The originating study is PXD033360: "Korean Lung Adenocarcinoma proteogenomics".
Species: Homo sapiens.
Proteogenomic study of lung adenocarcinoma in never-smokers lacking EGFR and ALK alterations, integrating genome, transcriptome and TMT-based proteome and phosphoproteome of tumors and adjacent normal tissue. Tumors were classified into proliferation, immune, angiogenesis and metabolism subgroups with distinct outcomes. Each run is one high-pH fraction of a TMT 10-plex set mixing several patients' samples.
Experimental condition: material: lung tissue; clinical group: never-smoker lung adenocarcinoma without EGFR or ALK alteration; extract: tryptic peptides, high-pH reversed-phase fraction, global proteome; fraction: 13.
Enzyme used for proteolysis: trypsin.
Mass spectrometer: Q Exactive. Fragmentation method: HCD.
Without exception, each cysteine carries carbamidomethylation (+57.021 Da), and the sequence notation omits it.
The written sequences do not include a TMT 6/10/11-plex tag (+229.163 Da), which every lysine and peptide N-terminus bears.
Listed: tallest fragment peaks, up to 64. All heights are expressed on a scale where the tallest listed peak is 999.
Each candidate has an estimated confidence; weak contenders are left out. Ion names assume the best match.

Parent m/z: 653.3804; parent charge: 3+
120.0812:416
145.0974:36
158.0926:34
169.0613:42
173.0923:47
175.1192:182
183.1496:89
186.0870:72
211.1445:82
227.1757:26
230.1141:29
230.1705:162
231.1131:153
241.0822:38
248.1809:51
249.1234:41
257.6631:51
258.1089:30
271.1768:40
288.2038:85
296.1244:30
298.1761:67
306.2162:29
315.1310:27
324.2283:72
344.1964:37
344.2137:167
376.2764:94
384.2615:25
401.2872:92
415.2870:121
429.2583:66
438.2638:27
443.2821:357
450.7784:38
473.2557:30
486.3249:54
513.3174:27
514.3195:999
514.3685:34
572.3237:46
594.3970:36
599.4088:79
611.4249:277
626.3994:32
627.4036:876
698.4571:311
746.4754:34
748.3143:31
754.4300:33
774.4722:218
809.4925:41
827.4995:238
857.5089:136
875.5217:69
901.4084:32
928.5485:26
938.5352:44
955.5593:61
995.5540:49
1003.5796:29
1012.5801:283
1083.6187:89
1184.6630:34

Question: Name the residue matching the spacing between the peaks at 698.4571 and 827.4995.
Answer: The residue matching the gap of 129.0424 is glutamate (E), residue mass 129.0426.

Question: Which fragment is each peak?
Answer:
mz,ion
175.1192,y1 +R
288.2038,y2 +L
401.2872,y3 +I
514.3685,y4 +I
611.4249,y5 +P
306.2162,y5(2+)
698.4571,y6 +S
827.4995,y7 +E
955.5593,y8 +Q
1012.5801,y9 +G
1083.6187,y10 +A
1184.6630,y11 +T
344.2137,b1 +N
443.2821,b2 +V
514.3195,b3 +A
627.4036,b4 +I
774.4722,b5 +F
875.5217,b6 +T
1003.5796,b8 +AG
158.0926,y1-NH3
271.1768,y2-NH3
384.2615,y3-NH3
594.3970,y5-NH3
809.4925,y7-H2O
938.5352,y8-NH3
995.5540,y9-NH3
857.5089,b6-H2O
928.5485,b7-H2O
415.2870,a2
486.3249,a3
599.4088,a4
746.4754,a5
145.0974,int TA-CO
173.0923,int TA
183.1496,int PI-CO
186.0870,int GQ
211.1445,int PI
227.1757,int II
230.1141,int TAG
231.1131,int FT-H2O
249.1234,int FT
258.1089,int QE
298.1761,int SPI
315.1310,int GQE
324.2283,int PII
120.0812,imm F
230.1705,whole tag

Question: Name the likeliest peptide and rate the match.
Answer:
1) NVAIFTAGQESPIILR [very strong, 99%]

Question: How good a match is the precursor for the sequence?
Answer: The calculated m/z equals 653.3806; accordingly, the error equals -0.3 ppm.

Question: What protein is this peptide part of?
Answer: E3 ubiquitin-protein ligase UBR5 (UBR5, O95071), residues 798 to 813.

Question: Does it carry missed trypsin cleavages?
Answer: No site was missed.